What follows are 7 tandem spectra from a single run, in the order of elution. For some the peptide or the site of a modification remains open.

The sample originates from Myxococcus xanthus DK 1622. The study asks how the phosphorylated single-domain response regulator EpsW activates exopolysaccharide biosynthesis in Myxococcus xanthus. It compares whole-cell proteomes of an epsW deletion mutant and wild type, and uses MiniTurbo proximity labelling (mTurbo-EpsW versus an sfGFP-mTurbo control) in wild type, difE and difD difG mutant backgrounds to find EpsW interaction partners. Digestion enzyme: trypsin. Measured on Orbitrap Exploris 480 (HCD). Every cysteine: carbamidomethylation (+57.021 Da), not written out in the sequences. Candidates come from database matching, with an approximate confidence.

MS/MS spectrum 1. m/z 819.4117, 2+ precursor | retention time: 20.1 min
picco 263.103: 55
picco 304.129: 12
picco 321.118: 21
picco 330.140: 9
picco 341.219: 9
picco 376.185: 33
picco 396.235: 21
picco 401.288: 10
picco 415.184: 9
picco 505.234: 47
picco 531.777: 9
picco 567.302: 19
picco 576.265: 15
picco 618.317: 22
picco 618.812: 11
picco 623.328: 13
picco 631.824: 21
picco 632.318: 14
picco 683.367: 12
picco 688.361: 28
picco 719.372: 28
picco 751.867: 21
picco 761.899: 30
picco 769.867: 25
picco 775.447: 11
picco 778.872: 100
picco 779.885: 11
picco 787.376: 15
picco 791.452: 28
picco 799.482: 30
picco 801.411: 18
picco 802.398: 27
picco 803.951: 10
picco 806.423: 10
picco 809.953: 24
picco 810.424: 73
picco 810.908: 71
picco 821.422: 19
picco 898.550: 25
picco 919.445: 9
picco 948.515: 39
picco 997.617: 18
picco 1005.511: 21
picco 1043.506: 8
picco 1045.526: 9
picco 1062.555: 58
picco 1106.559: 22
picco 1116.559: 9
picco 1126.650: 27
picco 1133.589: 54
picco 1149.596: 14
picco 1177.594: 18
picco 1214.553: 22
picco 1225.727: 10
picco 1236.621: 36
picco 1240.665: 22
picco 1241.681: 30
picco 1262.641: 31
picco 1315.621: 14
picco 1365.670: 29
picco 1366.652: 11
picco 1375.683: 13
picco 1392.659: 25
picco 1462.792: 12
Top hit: DFLEANKTTLGSDAR, 99%
Explained peaks: 618.317 is y(6), 719.372 is y(7), 948.515 is y(9), 1062.555 is y(10), 531.777 is y(10)(2+), 1262.641 is y(12), 631.824 is y(12)(2+), 688.361 is y(13)(2+), 761.899 is y(14)(2+), 263.103 is b(2), 376.185 is b(3), 505.234 is b(4), 576.265 is b(5), 919.445 is b(8), 1133.589 is b(10), 567.302 is b(10)(2+), 1392.659 is b(13), 802.398 is y(8)-H2O, 1045.526 is y(10)-NH3, 1116.559 is b(10)-NH3, 810.908 is parent-NH3(2+)

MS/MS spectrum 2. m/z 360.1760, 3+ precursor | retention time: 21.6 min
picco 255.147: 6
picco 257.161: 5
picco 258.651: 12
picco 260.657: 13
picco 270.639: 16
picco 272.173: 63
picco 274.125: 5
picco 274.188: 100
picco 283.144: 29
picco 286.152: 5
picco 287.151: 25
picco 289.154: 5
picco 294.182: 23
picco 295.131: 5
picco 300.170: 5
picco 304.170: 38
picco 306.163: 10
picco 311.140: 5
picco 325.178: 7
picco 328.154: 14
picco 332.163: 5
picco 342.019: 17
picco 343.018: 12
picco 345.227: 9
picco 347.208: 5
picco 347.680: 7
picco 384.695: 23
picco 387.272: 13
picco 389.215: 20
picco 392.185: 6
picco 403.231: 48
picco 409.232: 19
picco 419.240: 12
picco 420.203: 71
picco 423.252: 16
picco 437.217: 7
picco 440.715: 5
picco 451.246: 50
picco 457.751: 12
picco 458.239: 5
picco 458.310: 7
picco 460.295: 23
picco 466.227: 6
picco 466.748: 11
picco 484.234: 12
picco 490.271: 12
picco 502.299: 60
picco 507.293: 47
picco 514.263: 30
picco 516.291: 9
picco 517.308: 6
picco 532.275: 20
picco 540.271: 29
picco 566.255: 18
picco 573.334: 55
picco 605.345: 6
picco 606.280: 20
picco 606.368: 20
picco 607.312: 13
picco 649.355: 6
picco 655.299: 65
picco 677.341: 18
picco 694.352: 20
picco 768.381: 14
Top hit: FYLDMHPR, 99%
Explained peaks: 272.173 is y(2), 409.232 is y(3), 540.271 is y(4), 270.639 is y(4)(2+), 655.299 is y(5), 328.154 is y(5)(2+), 768.381 is y(6), 384.695 is y(6)(2+), 466.227 is y(7)(2+), 311.140 is b(2), 255.147 is y(2)-NH3, 283.144 is a(2), 392.185 is int. YLD

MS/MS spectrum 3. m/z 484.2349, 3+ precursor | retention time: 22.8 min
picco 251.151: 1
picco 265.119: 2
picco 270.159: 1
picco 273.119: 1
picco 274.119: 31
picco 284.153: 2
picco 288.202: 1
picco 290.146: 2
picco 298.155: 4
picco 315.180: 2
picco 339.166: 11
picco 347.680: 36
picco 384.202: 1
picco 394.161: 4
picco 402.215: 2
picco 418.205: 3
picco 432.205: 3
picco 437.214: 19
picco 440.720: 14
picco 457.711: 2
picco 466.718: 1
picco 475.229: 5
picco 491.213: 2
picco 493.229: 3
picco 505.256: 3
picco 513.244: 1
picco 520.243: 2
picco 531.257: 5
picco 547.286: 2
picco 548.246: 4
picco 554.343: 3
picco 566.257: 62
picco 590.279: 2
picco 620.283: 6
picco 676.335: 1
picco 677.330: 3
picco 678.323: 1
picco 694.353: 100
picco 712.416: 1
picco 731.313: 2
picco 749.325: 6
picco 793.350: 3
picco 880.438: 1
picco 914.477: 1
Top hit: TYEVPIENGCIR, 90%
Explained peaks: 288.202 is y(2), 505.256 is y(4), 265.119 is b(2), 394.161 is b(3), 493.229 is b(4), 590.279 is b(5), 731.313 is y(6)-NH3

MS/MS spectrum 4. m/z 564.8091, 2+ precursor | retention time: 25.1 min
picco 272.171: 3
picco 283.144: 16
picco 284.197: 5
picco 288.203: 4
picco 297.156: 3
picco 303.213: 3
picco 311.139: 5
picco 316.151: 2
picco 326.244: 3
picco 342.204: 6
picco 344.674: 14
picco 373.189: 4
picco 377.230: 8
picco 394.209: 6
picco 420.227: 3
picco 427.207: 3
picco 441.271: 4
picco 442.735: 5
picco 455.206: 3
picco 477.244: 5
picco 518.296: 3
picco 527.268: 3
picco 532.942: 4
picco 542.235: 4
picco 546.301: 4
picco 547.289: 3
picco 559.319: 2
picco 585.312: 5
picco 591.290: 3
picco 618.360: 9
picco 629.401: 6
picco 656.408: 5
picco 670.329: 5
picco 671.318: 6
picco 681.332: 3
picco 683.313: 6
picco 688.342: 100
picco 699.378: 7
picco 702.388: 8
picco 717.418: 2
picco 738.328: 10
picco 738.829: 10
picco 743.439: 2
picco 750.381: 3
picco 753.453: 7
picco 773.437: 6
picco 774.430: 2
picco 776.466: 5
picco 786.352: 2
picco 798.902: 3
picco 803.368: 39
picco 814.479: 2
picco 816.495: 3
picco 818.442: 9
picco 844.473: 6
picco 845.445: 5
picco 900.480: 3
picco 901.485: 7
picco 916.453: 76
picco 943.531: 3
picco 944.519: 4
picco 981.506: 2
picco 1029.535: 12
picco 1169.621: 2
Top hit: VLLDPNGWSK, 90%
Explained peaks: 420.227 is y(3), 477.244 is y(4), 591.290 is y(5), 688.342 is y(6), 344.674 is y(6)(2+), 803.368 is y(7), 916.453 is y(8), 1029.535 is y(9), 326.244 is b(3), 441.271 is b(4), 670.329 is y(6)-H2O, 671.318 is y(6)-NH3, 342.204 is int. LLD, 455.206 is int. PNGW, 542.235 is int. PNGWS

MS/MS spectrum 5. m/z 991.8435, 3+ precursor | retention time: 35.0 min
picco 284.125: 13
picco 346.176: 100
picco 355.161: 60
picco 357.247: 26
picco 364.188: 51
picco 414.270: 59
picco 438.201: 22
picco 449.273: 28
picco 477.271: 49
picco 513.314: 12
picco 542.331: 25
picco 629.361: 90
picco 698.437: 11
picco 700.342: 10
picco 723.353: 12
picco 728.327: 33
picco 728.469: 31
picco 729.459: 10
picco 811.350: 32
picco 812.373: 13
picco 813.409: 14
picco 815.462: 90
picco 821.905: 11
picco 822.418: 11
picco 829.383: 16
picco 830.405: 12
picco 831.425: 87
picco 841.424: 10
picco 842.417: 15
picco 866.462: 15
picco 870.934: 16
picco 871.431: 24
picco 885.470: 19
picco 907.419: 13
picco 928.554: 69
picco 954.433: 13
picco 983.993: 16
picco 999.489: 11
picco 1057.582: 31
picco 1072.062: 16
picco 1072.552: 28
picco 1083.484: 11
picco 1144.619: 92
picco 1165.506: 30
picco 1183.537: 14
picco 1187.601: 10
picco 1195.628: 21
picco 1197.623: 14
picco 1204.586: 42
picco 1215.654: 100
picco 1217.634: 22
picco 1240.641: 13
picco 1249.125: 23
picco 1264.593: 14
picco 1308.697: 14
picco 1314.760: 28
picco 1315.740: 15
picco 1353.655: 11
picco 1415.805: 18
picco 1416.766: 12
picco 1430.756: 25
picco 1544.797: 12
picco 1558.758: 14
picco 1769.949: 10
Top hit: VTYLPQEPEFPEGATVASELSVSQGPLK, 99%
Explained peaks: 357.247 is y(3), 414.270 is y(4), 542.331 is y(5), 629.361 is y(6), 815.462 is y(8), 928.554 is y(9), 1057.582 is y(10), 1144.619 is y(11), 1215.654 is y(12), 1769.949 is y(18), 885.470 is y(18)(2+), 1072.062 is y(21)(2+), 1249.125 is y(24)(2+), 364.188 is b(3), 477.271 is b(4), 831.425 is b(7), 1204.586 is b(10), 1558.758 is b(14), 346.176 is b(3)-H2O, 813.409 is b(7)-H2O, 449.273 is a(4), 284.125 is int. PEG, 355.161 is int. PQE, 728.327 is int. PQEPEF

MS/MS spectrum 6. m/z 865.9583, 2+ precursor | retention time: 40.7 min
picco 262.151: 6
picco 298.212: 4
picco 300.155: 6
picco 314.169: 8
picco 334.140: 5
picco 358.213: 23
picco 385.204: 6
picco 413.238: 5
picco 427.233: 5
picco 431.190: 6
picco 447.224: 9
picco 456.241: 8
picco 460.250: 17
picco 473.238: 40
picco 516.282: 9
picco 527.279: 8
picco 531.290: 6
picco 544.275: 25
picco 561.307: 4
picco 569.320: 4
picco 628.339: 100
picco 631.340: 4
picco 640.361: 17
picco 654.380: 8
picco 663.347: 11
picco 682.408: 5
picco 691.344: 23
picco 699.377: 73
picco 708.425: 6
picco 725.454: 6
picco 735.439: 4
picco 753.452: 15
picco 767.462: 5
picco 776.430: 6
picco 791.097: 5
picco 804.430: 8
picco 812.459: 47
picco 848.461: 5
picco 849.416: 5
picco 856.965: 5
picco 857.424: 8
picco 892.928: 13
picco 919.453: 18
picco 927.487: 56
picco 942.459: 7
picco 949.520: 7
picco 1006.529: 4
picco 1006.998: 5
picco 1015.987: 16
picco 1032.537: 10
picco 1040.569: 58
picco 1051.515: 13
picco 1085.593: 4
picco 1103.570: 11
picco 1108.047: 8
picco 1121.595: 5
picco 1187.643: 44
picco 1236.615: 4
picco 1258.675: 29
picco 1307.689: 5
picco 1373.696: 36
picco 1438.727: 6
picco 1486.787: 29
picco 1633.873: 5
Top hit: PFLDAFLDLAPAPTSR, 90%
Explained peaks: 262.151 is y(2), 460.250 is y(4), 531.290 is y(5), 628.339 is y(6), 699.377 is y(7), 812.459 is y(8), 927.487 is y(9), 1040.569 is y(10), 1187.643 is y(11), 1258.675 is y(12), 1373.696 is y(13), 1486.787 is y(14), 358.213 is b(3), 473.238 is b(4), 544.275 is b(5), 691.344 is b(6), 804.430 is b(7), 919.453 is b(8), 1032.537 is b(9), 1103.570 is b(10), 516.282 is a(5), 663.347 is a(6), 776.430 is a(7), 300.155 is int. LDA, 334.140 is int. DAF, 413.238 is int. LDLA, 447.224 is int. FLDA

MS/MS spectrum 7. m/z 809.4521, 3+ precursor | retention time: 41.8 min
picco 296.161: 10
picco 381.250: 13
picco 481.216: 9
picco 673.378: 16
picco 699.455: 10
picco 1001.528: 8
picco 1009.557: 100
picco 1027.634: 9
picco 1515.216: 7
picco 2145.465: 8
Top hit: (-17.03)-QLAIPTVDLEQHAASAVVLQALR, 60% / another sequence or form, 40%
Explained peaks: 699.455 is y(6), 1027.634 is y(10), 1009.557 is y(19)(2+), 296.161 is b(3), 673.378 is y(13)-H2O(2+)